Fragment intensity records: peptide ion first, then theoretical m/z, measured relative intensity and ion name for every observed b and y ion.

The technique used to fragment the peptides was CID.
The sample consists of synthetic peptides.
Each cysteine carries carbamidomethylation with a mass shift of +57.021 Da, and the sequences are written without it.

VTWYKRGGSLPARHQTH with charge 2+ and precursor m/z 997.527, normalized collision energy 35
[
919.992 [100] b16 2+
1160.592 [32] y11
846.433 [19] y7
834.462 [18] b6
1148.621 [17] b10
869.468 [13] b15 2+
805.439 [12] b14 2+
947.993 [11] y16 2+
948.505 [11] b8
522.242 [11] y4
736.910 [11] b13 2+
1472.812 [9] b13
1103.570 [8] y10
959.517 [7] y8
891.484 [6] b7
1316.693 [5] y12
1316.711 [5] b12
804.429 [3] y14 2+
678.343 [3] y5
678.361 [3] b5
1046.549 [3] y9
722.898 [3] y13 2+
1245.674 [3] b11
749.380 [3] y6
658.850 [3] y12 2+
658.859 [3] b12 2+
385.183 [2] y3
1035.537 [2] b9
550.266 [1] b4
387.203 [1] b3
1444.788 [1] y13
623.341 [1] b11 2+
480.262 [1] y8 2+
474.756 [1] b8 2+
1609.871 [1] b14
552.289 [1] y10 2+
1793.931 [1] y15
1737.930 [1] b15
580.800 [1] y11 2+
518.272 [1] b9 2+
]

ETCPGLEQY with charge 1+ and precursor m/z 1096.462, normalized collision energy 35
[
706.341 [100] y6
866.371 [28] y7
915.388 [19] b8
787.329 [14] b7
658.286 [7] b6
439.182 [1] y3
552.266 [1] y4
609.288 [1] y5
545.202 [1] b5
967.419 [1] y8
391.128 [1] b3
310.140 [1] y2
488.181 [1] b4
]

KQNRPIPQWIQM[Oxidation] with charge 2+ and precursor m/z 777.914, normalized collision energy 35
[
737.442 [100] b6
695.391 [83] b11 2+
818.387 [60] y6
1261.716 [40] b10
962.553 [19] b8
1148.632 [18] b9
631.362 [18] b10 2+
713.867 [10] y11 2+
527.305 [10] b4
593.275 [9] y4
1028.523 [7] y8
574.820 [7] b9 2+
294.112 [6] y2
407.196 [5] y3
834.494 [4] b7
1389.775 [3] b11
1298.667 [2] y10
721.334 [2] y5
1426.726 [2] y11
1184.625 [2] y9
624.358 [1] b5
931.471 [1] y7
371.204 [1] b3
369.224 [1] b6 2+
257.161 [1] b2
]

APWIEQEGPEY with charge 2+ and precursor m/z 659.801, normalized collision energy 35
[
1137.521 [100] b10
597.303 [62] b5
722.299 [60] y6
854.404 [43] b7
911.426 [36] b8
851.342 [33] y7
725.362 [28] b6
465.198 [25] y4
468.261 [24] b4
594.241 [24] y5
408.177 [21] y3
355.176 [7] b3
964.426 [5] y8
1008.479 [3] b9
311.124 [2] y2
]

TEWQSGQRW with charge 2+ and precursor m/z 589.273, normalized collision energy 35
[
474.228 [100] y7 2+
633.310 [51] y5
947.448 [42] y7
761.369 [29] y6
546.278 [25] y4
231.098 [20] b2
973.449 [19] b8
487.228 [18] b8 2+
361.198 [17] y2
417.177 [13] b3
545.235 [12] b4
632.267 [9] b5
489.257 [7] y3
817.348 [6] b7
205.097 [5] y1
538.749 [2] y8 2+
689.289 [2] b6
381.188 [1] y6 2+
1076.491 [1] y8
317.159 [1] y5 2+
]

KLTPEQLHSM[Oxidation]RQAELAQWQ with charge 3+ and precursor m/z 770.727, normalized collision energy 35
[
989.512 [100] b17 2+
1082.552 [65] b18 2+
925.483 [34] b16 2+
889.965 [22] b15 2+
1091.539 [18] y18 2+
1034.997 [16] y17 2+
697.388 [16] b6
333.156 [13] y2
984.473 [12] y16 2+
833.422 [9] b14 2+
645.336 [4] y5
733.383 [3] b12 2+
682.325 [3] y11 2+
750.854 [3] y12 2+
461.214 [2] y3
532.251 [2] y4
669.353 [2] b11 2+
973.474 [2] y8
1034.563 [2] b9
871.426 [1] y14 2+
807.396 [1] y13 2+
591.303 [1] b10 2+
810.472 [1] b7
569.329 [1] b5
947.531 [1] b8
474.269 [1] b8 2+
343.234 [1] b3
242.186 [1] b2
565.291 [1] y9 2+
440.287 [1] b4
1129.575 [1] y9
1276.610 [1] y10
285.168 [1] b5 2+
220.647 [1] b4 2+
1363.642 [1] y11
774.378 [1] y6
]

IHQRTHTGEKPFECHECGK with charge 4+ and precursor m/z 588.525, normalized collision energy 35
[
700.983 [100] y17 3+
582.234 [48] y9 2+
789.837 [19] y13 2+
790.297 [19] y6
251.150 [14] b2
739.314 [10] y12 2+
735.662 [10] b18 3+
493.208 [9] y4
493.211 [9] y12 3+
663.311 [9] b16 3+
572.580 [9] y14 3+
526.894 [8] y13 3+
781.397 [8] b13 2+
535.310 [7] b4
530.768 [6] b9 2+
364.165 [6] y3
395.652 [6] y6 2+
716.655 [6] b17 3+
716.876 [6] b12 2+
658.297 [6] y16 3+
478.253 [5] b12 3+
521.267 [5] b13 3+
620.297 [5] b15 3+
773.417 [5] b6
630.266 [5] y5
643.342 [5] b11 2+
710.803 [4] y11 2+
1163.461 [4] y9
533.708 [4] y8 2+
437.736 [3] b7 2+
919.340 [3] y7
606.263 [3] y15 3+
379.209 [3] b3
466.246 [3] b8 2+
387.212 [3] b6 2+
474.204 [3] y11 3+
315.637 [3] y5 2+
636.358 [3] b5
931.486 [2] b8
460.173 [2] y7 2+
861.412 [2] b14 2+
396.879 [1] b10 3+
268.159 [1] b4 2+
431.190 [1] y10 3+
874.464 [1] b7
908.891 [1] y15 2+
1050.971 [1] y17 2+
986.941 [1] y16 2+
1060.528 [1] b9
204.134 [1] y2
1420.598 [1] y11
311.167 [1] b8 3+
1119.500 [1] y18 2+
212.791 [1] b5 3+
1066.408 [1] y8
210.760 [1] y5 3+
354.181 [1] b9 3+
929.942 [1] b15 2+
1074.479 [1] b17 2+
994.463 [1] b16 2+
356.141 [1] y8 3+
264.104 [1] y6 3+
858.367 [1] y14 2+
]

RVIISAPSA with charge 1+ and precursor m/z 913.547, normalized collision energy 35
[
824.499 [100] b8
640.414 [94] b6
569.377 [48] b5
482.345 [26] b4
274.140 [15] y3
737.467 [14] b7
658.377 [9] y7
369.261 [8] b3
345.177 [6] y4
545.293 [6] y6
432.209 [1] y5
256.177 [1] b2
]

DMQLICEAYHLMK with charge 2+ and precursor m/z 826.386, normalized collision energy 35
[
1051.470 [100] y8
1164.554 [47] y9
488.217 [38] b4
691.360 [25] y5
762.397 [23] y6
375.133 [23] b3
1277.638 [20] y10
1505.659 [19] b12
631.271 [18] b10 2+
891.439 [18] y7
768.872 [17] y12 2+
528.296 [16] y4
703.352 [15] y11 2+
761.332 [13] b6
601.301 [12] b5
1374.618 [10] b11
391.237 [10] y3
1261.534 [9] b10
639.323 [8] y10 2+
961.412 [8] b8
753.333 [6] b12 2+
1124.475 [5] b9
526.239 [4] y8 2+
890.375 [4] b7
687.813 [3] b11 2+
278.153 [3] y2
582.781 [3] y9 2+
247.075 [2] b2
1405.697 [1] y11
446.223 [1] y7 2+
]

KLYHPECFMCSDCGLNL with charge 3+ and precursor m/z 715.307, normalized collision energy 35
[
949.888 [100] b15 2+
1006.910 [89] b16 2+
1008.410 [51] y16 2+
893.346 [27] b14 2+
727.307 [22] b11 2+
603.775 [20] b9 2+
951.868 [16] y15 2+
864.836 [14] b13 2+
683.791 [13] b10 2+
784.820 [11] b12 2+
928.435 [8] b7
691.308 [7] y6
246.145 [7] y2
538.255 [6] b8 2+
938.371 [6] y8
639.361 [6] b5
778.340 [6] y7
542.309 [4] b4
870.336 [4] y14 2+
576.281 [4] y5
464.721 [3] b7 2+
1069.411 [2] y9
359.229 [2] y3
1216.479 [2] y10
416.250 [2] y4
242.186 [1] b2
1075.503 [1] b8
384.706 [1] b6 2+
405.250 [1] b3
768.404 [1] b6
1206.543 [1] b9
320.184 [1] b5 2+
1366.574 [1] b10
1376.510 [1] y11
1568.633 [1] b12
203.128 [1] b3 2+
1785.685 [1] b14
]

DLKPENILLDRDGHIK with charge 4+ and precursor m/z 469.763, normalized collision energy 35
[
533.804 [100] y9 2+
549.977 [61] y14 3+
697.352 [55] b6
477.262 [40] y8 2+
590.346 [30] y10 2+
405.721 [26] b7 2+
462.263 [25] b8 2+
356.205 [19] y9 3+
810.436 [15] b7
229.118 [13] b2
357.213 [12] b3
583.309 [11] b5
420.720 [10] y7 2+
647.367 [10] y11 2+
349.179 [8] b6 2+
397.256 [7] y3
393.900 [7] y10 3+
363.206 [6] y6 2+
507.279 [6] y13 3+
454.266 [6] b4
454.277 [6] y4
242.473 [5] y6 3+
199.132 [4] y3 2+
260.197 [4] y2
711.883 [2] b12 2+
711.889 [2] y12 2+
318.510 [2] y8 3+
147.113 [2] y1
654.370 [2] b11 2+
725.405 [2] y6
740.394 [2] b13 2+
569.304 [2] y5
808.923 [2] b14 2+
760.415 [2] y13 2+
436.582 [1] b11 3+
840.432 [1] y7
824.462 [1] y14 2+
292.158 [1] b5 2+
923.520 [1] b8
518.805 [1] b9 2+
152.097 [1] y4 3+
285.156 [1] y5 2+
179.110 [1] b3 2+
190.440 [1] y5 3+
]